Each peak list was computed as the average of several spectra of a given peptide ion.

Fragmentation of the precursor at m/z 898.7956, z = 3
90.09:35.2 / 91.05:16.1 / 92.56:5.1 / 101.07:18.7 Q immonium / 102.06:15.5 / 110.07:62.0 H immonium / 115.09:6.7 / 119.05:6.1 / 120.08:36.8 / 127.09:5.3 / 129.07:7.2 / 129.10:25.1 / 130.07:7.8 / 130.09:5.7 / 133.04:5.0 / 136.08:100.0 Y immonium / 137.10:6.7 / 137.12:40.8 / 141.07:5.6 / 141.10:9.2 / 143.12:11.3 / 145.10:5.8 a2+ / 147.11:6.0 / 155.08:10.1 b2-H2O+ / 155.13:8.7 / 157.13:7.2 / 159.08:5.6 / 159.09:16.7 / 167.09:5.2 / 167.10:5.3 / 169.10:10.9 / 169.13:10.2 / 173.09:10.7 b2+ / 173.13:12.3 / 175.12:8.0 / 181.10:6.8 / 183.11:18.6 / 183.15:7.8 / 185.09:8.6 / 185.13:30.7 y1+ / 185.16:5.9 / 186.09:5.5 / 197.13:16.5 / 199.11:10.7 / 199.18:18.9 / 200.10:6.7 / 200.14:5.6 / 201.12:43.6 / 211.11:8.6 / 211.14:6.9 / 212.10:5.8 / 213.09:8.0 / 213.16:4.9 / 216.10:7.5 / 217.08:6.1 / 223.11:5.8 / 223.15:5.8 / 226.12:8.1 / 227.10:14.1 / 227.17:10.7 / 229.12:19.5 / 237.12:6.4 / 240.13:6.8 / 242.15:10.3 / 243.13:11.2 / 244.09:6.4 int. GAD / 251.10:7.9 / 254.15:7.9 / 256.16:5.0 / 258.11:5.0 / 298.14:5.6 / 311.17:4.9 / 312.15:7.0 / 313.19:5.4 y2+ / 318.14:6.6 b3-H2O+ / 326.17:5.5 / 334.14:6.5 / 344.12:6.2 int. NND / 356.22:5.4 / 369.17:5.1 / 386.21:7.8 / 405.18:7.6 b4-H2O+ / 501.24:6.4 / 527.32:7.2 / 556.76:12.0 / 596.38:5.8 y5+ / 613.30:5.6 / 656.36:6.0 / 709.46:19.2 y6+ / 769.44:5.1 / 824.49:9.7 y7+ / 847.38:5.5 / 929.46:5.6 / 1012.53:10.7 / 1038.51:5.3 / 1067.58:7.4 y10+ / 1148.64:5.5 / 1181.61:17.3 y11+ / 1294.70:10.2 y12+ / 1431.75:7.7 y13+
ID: ATYSINNDGITLHLNGADDLGLIQR[+10.0083]
Probability correct: 90%
Mods: a heavy SILAC label on R25
Elemental formula: C109[13C]6H186N30[15N]4O40
Bond coverage: 10 of 24
Source protein: Peptidase B (pepB, P37095)
Residues: 22-46
Organism: Escherichia coli

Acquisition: The sample was prepared from Escherichia coli. Fragmentation type: HCD.